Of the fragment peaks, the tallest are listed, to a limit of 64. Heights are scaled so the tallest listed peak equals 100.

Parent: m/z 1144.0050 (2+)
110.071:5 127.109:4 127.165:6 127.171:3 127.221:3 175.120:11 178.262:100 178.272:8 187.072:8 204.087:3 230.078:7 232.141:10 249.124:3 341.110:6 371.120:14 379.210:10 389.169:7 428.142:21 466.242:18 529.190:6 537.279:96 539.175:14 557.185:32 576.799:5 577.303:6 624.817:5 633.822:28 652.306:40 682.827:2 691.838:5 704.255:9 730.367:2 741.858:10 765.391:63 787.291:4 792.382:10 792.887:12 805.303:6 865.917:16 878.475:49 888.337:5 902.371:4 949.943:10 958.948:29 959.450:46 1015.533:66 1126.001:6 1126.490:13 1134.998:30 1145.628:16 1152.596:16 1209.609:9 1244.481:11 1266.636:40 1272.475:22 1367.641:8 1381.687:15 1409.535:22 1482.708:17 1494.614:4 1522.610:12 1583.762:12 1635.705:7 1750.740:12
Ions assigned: 175.12 is y1, 232.14 is y2, 379.21 is y3, 466.24 is y4, 537.28 is y5, 652.31 is y6, 765.39 is y7, 878.48 is y8, 1015.53 is y9, 1152.60 is y10, 1209.61 is y11, 1266.64 is y12, 633.82 is y12++, 1482.71 is y14, 741.86 is y14++, 1583.76 is y15, 792.38 is y15++, 865.92 is y16++, 958.95 is y18++, 371.12 is b4, 428.14 is b5, 557.19 is b6, 704.26 is b7, 805.30 is b8, 1272.48 is b13, 1409.54 is b14, 1522.61 is b15, 1635.71 is b16, 1750.74 is b17, 624.82 is y12-H2O++, 682.83 is y13-NH3++, 949.94 is y18-H2O++, 539.18 is b6-H2O, 787.29 is b8-H2O, 888.34 is b9-H2O, 529.19 is a6, 1244.48 is a13, 1135.00 is p-H2O++, 187.07 is internal GE, 230.08 is internal GDG, 249.12 is internal FT, 389.17 is internal GGHH, 110.07 is immonium H, 792.89 is y15++ M+1, 959.45 is y18++ M+1
Sequence: (pyro)-QSGDGEFTTDGGHHIIDASFGR - secure
Monoisotopic mass: 2285.9938 Da
Precursor mass error: +0.7 ppm
Matched intensity: 80%
Bonds covered: 17 of 21
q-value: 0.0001
Residues whose order the peaks leave open: Q1-D4, T9-D10

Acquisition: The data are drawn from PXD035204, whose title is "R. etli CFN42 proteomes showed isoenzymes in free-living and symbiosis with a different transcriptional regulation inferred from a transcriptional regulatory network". The sample derives from Rhizobium etli CFN 42. Experimental condition: strain: CFN42; material: free-living cells; setting: free-living culture; time: 6 h growth; medium: minimal medium with ammonium chloride and succinate. The enzyme used for digestion was trypsin. MS/MS on LTQ, fragmentation by HCD.